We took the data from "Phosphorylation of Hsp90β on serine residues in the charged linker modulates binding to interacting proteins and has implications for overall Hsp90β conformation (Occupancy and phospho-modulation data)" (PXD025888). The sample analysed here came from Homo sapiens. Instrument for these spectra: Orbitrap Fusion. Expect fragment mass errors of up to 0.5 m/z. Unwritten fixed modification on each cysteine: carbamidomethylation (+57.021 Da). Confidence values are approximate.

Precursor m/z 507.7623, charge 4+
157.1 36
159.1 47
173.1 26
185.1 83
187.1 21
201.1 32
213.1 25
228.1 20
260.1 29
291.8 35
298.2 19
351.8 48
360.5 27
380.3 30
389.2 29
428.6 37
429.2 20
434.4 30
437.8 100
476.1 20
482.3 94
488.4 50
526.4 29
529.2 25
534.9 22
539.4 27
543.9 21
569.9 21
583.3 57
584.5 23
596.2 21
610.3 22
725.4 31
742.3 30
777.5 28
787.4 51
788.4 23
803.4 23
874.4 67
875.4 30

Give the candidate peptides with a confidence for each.
K[+8.0142]LSSWDQAETPGHTPSLR[+10.0083], near certain, 99%

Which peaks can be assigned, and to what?
W immonium = 159.1; y_1 = 185.1; b_4²⁺ = 213.1; y_2 = 298.2; y_7²⁺ = 389.2; y_8²⁺ = 437.8; y_4 = 482.3; y_9²⁺ = 488.4; y_10-H2O²⁺ = 543.9; y_5 = 583.3; y_5+i = 584.5; b_5 = 610.3; b_6 = 725.4; y_7 = 777.5; y_8 = 874.4; y_8+i = 875.4

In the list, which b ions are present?
b4, b5 and b6.

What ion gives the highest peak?
Ion: y_8²⁺. m/z: 437.8. Corresponds to the last 8 residues (PGHTPSLR), charge 2+.

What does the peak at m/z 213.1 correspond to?
m/z 213.1 is due to b_4²⁺, that is, the first 4 residues (KLSS), charge 2+.